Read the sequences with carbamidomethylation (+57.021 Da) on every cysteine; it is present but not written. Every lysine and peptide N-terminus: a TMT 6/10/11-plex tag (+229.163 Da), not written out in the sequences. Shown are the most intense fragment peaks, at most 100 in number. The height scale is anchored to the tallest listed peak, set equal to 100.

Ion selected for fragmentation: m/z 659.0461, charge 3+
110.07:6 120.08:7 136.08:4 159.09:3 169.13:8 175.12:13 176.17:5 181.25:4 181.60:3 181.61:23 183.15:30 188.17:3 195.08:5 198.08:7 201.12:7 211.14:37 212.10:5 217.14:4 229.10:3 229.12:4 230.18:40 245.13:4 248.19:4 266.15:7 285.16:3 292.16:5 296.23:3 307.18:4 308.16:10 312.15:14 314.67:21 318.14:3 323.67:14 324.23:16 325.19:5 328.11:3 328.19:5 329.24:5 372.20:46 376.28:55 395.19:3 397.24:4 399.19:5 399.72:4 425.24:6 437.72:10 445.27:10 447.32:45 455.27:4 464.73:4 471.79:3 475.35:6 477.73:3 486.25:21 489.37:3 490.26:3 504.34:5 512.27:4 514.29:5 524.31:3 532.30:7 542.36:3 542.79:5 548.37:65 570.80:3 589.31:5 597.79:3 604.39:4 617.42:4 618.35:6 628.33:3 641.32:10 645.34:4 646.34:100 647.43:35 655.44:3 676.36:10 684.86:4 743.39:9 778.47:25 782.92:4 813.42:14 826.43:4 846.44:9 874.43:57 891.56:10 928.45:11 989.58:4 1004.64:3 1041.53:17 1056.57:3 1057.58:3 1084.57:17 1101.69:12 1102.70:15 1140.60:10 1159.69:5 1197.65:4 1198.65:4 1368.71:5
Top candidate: SQSNPMPIIMVTAK 99%
PTMs: only the fixed ones
Molecular formula: C81[13C]8H153N19[15N]2O24S2
Calculated monoisotopic mass: 1974.1048 Da
Intensity explained: 52%
Bonds covered: 12 of 13
From protein: DNA-binding dual transcriptional regulator OmpR (ompR, P0AA18)
Protein positions: 72-85
Peak identities: internal PI-CO (183.15), internal VT (201.12), internal PI (211.14), internal NP (212.10), y1 (376.28), b2 (445.27), y2 (447.32), b3-H2O (514.29), b3 (532.30), y8-H2O 2+ (542.36), y3 (548.37), a4 (618.35), b4-H2O (628.33), b4 (646.34), y4 (647.43), b5 (743.39), y5 (778.47), a6 (846.44), b6 (874.43), y6 (891.56), y7 (1004.64), a8 (1056.57), a8 iso1 (1057.58), b8 (1084.57), y8 (1101.69), y8 iso1 (1102.70), b9 (1197.65), b9 iso1 (1198.65)

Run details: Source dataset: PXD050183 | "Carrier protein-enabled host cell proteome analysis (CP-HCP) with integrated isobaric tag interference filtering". Sample origin: Escherichia coli. Recorded for this sample: strain: DH5-alpha; material: cell lysate digest; medium: LB broth. The enzyme used for digestion was trypsin. Fragment spectra were generated by HCD and measured on Orbitrap Fusion.